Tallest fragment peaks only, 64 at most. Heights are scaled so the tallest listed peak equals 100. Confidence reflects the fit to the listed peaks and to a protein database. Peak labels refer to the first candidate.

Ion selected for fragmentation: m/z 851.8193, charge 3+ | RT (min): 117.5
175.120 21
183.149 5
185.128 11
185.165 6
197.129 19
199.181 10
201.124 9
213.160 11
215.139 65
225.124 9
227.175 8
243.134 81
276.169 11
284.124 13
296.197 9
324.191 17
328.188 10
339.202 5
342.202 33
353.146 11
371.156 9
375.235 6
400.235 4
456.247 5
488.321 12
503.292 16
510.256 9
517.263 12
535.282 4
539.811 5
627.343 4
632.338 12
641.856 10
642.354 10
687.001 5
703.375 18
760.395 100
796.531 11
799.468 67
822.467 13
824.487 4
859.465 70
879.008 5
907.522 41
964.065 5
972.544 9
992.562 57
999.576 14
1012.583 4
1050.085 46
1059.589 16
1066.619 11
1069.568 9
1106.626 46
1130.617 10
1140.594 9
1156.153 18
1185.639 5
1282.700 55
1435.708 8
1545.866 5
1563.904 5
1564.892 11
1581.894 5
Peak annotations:
ion	m/z
y_1	175.120
internal LV-CO	185.165
internal SI	201.124
internal LV	213.160
a_2	215.139
b_2-H2O	225.124
b_2	243.134
y_2	276.169
b_3-H2O	324.191
internal VLD	328.188
b_3	342.202
y_3	375.235
y_4	503.292
b_6	627.343
y_5	632.338
y_6	703.375
y_7	760.395
y_15²⁺	822.467
y_8	859.465
y_16²⁺	879.008
y_17²⁺	907.522
y_18²⁺	964.065
y_9	972.544
y_19²⁺	992.562
y_20²⁺	1050.085
y_10	1059.589
b_10	1066.619
y_21²⁺	1106.626
y_11	1130.617
y_22²⁺	1156.153
b_15-H2O	1563.904
b_15-NH3	1564.892
b_15	1581.894
Best match: ELVLDGLGIRPLFASIVGAEQVTR 65% / ELVLDGLGLRPLFASIVGAEQVTR 30%
Observed mass: 2552.436 Da

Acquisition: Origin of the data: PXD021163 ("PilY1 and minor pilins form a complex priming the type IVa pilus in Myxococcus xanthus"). Source organism: Myxococcus xanthus DK 1622. Experimental condition: strain: DK1622 derivative. Digest: trypsin. Measurements were performed with Q Exactive as the instrument.